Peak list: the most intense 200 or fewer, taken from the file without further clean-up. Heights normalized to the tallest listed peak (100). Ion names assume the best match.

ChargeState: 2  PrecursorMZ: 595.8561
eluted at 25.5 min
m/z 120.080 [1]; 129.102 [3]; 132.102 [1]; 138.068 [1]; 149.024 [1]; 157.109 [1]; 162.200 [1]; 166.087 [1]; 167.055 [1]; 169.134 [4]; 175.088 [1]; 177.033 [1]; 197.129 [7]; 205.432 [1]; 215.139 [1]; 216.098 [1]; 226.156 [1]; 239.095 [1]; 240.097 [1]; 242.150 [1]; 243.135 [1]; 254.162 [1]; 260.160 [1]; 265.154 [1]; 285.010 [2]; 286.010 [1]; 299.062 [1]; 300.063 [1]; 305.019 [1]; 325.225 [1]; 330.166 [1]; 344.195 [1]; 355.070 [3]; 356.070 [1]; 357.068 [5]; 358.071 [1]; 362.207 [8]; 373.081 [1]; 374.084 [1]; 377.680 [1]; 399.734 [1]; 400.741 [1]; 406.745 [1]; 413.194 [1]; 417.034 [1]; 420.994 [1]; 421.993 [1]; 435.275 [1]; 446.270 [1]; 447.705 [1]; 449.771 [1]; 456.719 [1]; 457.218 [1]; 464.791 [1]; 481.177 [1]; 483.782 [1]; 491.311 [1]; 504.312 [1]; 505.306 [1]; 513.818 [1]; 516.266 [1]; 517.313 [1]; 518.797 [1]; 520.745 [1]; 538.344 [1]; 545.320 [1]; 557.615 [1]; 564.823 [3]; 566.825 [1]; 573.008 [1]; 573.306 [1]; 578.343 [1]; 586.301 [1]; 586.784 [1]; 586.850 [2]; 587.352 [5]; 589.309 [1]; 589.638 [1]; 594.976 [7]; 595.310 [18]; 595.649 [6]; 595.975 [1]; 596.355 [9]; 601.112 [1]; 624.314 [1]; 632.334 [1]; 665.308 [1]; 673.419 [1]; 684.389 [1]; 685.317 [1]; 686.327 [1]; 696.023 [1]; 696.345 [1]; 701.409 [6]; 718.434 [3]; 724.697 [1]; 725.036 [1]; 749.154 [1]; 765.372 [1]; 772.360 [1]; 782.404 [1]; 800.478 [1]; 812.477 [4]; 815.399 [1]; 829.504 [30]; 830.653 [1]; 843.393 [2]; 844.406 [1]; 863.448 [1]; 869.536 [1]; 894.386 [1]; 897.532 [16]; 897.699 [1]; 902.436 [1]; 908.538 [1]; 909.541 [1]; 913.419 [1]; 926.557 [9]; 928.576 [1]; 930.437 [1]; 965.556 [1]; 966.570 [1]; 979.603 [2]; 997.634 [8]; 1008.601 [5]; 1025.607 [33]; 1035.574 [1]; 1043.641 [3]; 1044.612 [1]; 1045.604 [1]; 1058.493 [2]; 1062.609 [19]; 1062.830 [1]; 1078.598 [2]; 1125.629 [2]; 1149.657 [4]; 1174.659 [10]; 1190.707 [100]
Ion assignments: 166.087: y1, 265.154: y2, 362.207: y3, 965.556: y8, 1062.609: y9, 226.156: b2, 545.320: b4, 701.409: b6, 829.504: b7, 926.557: b8, 344.195: y3-18, 684.389: b6-17, 812.477: b7-17, 406.745: b7-17^2, 908.538: b8-18, 1008.601: b9-17, 504.312: b9-18^2, 673.419: a6, 586.850: parent-18^2, 1190.707: parent, 325.225: internal VKP, 120.080: F immonium, 909.541: b8-18 13C
Top hit: KPYRGVKPVF
ID confidence: firm
Chemical formula: C58H91N15O12; Intensity explained: 48%; Backbone bonds with an ion: 7 of 9; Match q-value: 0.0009; Source protein: TBC1 domain family member 23 (TBC1D23, Q9NUY8); Residues: 543-552; Measured neutral mass: 1189.698 Da; Residues the ladder does not order: Y3-R4, G5-V6

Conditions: The origin of the sample is Homo sapiens. Recorded for this sample: strain: C1R.B*07:02; material: B-lymphoblastoid cells; genotype: transfected with HLA-B*07:02; treatment: uninfected; extract: HLA class I peptides immunopurified with W6/32 antibody; fraction: pool 6. The spectra come from peptides that were not subjected to protease digestion. The spectra were recorded on Q Exactive.